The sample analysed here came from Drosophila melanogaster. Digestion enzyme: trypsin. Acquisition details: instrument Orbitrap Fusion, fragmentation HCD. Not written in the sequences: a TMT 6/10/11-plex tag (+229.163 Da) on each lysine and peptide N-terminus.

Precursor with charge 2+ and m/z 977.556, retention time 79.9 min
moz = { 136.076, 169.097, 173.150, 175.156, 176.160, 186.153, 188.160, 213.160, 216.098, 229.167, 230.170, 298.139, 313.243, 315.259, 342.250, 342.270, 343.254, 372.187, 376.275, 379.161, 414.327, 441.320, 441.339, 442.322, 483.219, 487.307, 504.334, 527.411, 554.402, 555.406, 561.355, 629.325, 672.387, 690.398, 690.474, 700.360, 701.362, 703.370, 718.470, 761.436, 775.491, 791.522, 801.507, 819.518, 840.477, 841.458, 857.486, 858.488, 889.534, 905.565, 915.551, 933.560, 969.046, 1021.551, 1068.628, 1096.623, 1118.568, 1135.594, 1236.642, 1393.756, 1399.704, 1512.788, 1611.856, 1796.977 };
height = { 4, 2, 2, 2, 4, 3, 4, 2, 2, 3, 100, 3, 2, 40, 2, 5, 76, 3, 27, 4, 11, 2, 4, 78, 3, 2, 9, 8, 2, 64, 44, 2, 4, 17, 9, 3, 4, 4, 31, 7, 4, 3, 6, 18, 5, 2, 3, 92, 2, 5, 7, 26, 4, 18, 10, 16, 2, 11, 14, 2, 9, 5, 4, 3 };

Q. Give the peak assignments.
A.
  376.275 y_1 +K
  504.334 y_2 +Q
  561.355 y_3 +G
  690.398 y_4 +E
  761.436 y_5 +A
  858.488 y_6 +P
  1021.551 y_7 +Y
  1135.594 y_8 +N
  1236.642 y_9 +T
  1399.704 y_10 +Y
  700.360 y_10^2
  1512.788 y_11 +L
  1611.856 y_12 +V
  343.254 b_1 +I
  442.322 b_2 +V
  555.406 b_3 +L
  718.470 b_4 +Y
  819.518 b_5 +T
  933.560 b_6 +N
  1096.623 b_7 +Y
  1393.756 b_10 +PAE
  487.307 y_2-NH3
  672.387 y_4-H2O
  840.477 y_6-H2O
  841.458 y_6-NH3
  1118.568 y_8-NH3
  801.507 b_5-H2O
  915.551 b_6-H2O
  315.259 a_1
  414.327 a_2
  527.411 a_3
  690.474 a_4
  791.522 a_5
  905.565 a_6
  1068.628 a_7
  969.046 p-NH3^2
  169.097 int PA
  213.160 int VL
  216.098 int TN
  298.139 int PAE
  379.161 int YTN
  483.219 int PAEGQ
  136.076 immonium Y
  230.170 tag ion

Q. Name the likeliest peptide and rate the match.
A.
  IVLYTNYPAEGQK, 99%

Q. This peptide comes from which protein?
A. Glycogen debranching enzyme (CG9485-RB, C7LAB1), residues 145 to 157 (shared; other genes: 3).

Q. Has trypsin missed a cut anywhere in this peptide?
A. There are none.

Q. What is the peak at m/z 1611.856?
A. The signal at m/z 1611.856 corresponds to y_12, namely the last 12 residues (VLYTNYPAEGQK), charge 1+.

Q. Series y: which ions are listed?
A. y1, y2, y3, y4, y5, y6, y7, y8, y9, y10, y11 and y12.